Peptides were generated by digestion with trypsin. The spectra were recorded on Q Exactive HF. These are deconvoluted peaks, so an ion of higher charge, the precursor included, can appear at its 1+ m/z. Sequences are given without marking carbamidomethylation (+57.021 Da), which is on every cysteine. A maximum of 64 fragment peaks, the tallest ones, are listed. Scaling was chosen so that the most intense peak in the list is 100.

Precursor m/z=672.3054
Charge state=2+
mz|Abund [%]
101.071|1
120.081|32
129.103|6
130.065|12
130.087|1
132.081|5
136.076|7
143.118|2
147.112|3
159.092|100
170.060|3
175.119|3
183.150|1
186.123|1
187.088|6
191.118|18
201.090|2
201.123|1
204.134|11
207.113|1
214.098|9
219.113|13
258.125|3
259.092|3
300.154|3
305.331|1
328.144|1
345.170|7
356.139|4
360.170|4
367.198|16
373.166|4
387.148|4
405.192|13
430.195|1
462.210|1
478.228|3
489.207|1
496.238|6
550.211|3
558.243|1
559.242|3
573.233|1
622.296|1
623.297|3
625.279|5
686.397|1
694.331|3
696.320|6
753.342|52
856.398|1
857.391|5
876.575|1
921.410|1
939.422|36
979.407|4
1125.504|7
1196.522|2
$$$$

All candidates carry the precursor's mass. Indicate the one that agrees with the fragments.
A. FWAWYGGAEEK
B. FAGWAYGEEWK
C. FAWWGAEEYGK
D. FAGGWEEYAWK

Option C. Matched b and y ions: 5 for A, 7 for B, 11 for C and 4 for D.

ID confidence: firm, 99%
Peak assignments:
147.112  y1
204.134  y2
367.198  y3
496.238  y4
625.279  y5
696.320  y6
753.342  y7
939.422  y8
1125.504  y9
219.113  b2
405.192  b3
129.103  y1-H2O
130.087  y1-NH3
186.123  y2-H2O
478.228  y4-H2O
921.410  y8-H2O
191.118  a2
258.125  int AW
259.092  int EE
345.170  int WW-CO
373.166  int WW
387.148  int GAEE
120.081  imm. F
136.076  imm. Y
159.092  imm. W